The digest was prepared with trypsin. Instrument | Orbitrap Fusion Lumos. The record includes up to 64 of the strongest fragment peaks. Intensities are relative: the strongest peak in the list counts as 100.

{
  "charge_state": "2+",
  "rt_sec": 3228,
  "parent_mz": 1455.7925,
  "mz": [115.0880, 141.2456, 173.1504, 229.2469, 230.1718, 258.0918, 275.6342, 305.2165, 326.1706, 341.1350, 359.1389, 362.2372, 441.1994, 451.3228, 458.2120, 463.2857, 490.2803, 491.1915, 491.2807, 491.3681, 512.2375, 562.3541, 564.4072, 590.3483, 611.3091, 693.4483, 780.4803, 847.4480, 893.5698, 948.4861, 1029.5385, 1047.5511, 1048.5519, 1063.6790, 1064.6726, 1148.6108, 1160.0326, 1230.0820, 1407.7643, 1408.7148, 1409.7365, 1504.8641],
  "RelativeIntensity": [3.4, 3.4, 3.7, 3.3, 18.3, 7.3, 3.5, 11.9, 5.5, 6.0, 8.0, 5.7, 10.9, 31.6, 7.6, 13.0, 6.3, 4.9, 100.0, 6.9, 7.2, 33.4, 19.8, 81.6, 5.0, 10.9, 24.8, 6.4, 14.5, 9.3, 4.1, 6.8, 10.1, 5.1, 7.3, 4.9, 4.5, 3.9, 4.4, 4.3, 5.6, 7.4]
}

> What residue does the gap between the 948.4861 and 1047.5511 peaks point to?
The interval measures 99.0650 and matches valine (V), residue mass 99.0684.

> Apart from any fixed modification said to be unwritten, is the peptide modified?
Yes. What should be reported: a TMTpro tag on the N-terminus, carbamidomethylation on C5 and a TMTpro tag on K22.

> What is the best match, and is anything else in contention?
(tmtpro)-GEVPC(cam)TVTTASPLDDAVLSELK(tmtpro)
Probability: 0.99

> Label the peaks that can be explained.
258.09 internal PC(cam)
305.22 intact tag
326.17 internal EVP
359.14 internal PC(cam)T
362.24 b1
441.20 internal PLDD
451.32 y1
458.21 internal VPC(cam)T
463.29 a2
491.28 b2
512.24 internal PLDDA
562.35 a3
564.41 y2
590.35 b3
611.31 internal PLDDAV
693.45 y3
780.48 y4
847.45 b5
893.57 y5
948.49 b6
1029.54 b7-H2O
1047.55 b7
1063.68 y7
1148.61 b8

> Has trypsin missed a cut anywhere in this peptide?
No missed sites.